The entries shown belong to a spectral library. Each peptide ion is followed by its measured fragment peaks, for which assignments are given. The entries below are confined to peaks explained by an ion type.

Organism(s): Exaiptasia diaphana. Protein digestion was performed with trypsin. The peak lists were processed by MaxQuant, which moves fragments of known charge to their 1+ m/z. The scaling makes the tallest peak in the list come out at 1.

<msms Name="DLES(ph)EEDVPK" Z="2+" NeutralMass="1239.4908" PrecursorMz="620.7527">
<mz>102.055 129.102 147.113 201.123 226.155 229.118 244.165 343.234 358.160 427.180 457.708 458.259 506.697 514.249 556.225 587.304 716.345 785.369 800.293 883.345 898.270 899.367 914.409 994.374 1012.390</mz>
<intensity>0.02 0.05 0.07 1.00 0.06 0.29 0.81 0.10 0.05 0.03 0.03 0.05 0.04 0.05 0.03 0.08 0.04 0.21 0.08 0.19 0.04 0.12 0.67 0.07 0.06</intensity>
<annotation>"Imm-E" "y1-H2O" "y1" "a2" "y2-H2O" "b2" "y2" "y3" "b3" "b4-H3PO4" "y8-H3PO4 2+" "y4" "y8 2+" "y9-H3PO4 2+" "b5-H3PO4" "y5" "y6" "y7-H3PO4" "b7-H3PO4" "y7" "b7" "b8-H3PO4" "y8-H3PO4" "y8-H2O" "y8"</annotation>
</msms>
Confidence in the match: very strong, 99%